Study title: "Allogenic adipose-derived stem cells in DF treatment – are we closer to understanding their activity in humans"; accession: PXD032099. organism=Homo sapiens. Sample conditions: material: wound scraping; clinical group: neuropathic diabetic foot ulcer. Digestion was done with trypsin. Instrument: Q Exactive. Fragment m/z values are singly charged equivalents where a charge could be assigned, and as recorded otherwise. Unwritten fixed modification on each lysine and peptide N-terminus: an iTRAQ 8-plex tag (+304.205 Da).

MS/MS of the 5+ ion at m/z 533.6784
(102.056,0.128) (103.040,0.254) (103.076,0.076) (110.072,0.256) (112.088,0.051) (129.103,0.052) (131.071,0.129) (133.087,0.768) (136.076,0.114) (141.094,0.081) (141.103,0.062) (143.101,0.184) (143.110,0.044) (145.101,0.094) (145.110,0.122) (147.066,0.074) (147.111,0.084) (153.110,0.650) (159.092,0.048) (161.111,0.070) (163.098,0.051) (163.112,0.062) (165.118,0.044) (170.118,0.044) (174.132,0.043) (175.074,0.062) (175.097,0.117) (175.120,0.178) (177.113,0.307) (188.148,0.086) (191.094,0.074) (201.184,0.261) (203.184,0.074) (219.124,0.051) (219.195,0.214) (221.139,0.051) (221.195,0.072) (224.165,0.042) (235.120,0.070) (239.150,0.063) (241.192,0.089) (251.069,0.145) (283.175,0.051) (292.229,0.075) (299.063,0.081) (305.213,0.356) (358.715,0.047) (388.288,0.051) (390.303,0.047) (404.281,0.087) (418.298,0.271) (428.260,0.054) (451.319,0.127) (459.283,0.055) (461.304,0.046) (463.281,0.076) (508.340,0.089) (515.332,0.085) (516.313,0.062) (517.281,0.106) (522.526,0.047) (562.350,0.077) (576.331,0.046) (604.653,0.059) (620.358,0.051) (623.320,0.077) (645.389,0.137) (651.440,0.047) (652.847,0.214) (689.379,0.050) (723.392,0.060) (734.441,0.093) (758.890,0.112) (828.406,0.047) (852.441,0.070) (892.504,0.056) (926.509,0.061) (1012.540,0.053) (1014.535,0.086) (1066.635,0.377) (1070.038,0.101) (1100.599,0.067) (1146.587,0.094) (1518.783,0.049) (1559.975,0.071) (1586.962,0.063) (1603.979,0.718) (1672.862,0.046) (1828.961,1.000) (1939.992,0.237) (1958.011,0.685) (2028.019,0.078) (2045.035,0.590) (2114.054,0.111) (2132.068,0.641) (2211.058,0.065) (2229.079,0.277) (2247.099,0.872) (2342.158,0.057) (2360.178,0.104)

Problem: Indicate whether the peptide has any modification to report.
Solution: No, there is none to report.

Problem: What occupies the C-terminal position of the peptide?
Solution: It is arginine (R).

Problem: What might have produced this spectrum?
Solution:
- IDSSEGVRPDGFAHIRDFVSR: high

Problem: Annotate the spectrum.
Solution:
m/z 102.056: imm E
m/z 110.072: imm H
m/z 112.088: imm R-17
m/z 175.074: int(SS)
m/z 175.120: y1
m/z 305.213: intact tag
m/z 390.303: a1
m/z 418.298: b1
m/z 620.358: b3
m/z 623.320: y5
m/z 652.847: y11^2
m/z 689.379: b4-18
m/z 758.890: y13^2
m/z 892.504: y7
m/z 1012.540: y8-17
m/z 1100.599: y9
m/z 1672.862: y14
m/z 1828.961: y16
m/z 1939.992: y17-18
m/z 1958.011: y17
m/z 2028.019: y18-17
m/z 2045.035: y18
m/z 2114.054: y19-18
m/z 2132.068: y19
m/z 2229.079: y20-18
m/z 2247.099: y20

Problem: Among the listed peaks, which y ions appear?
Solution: y1, y5, y7, y9, y11, y13, y14, y16, y17, y18, y19 and y20.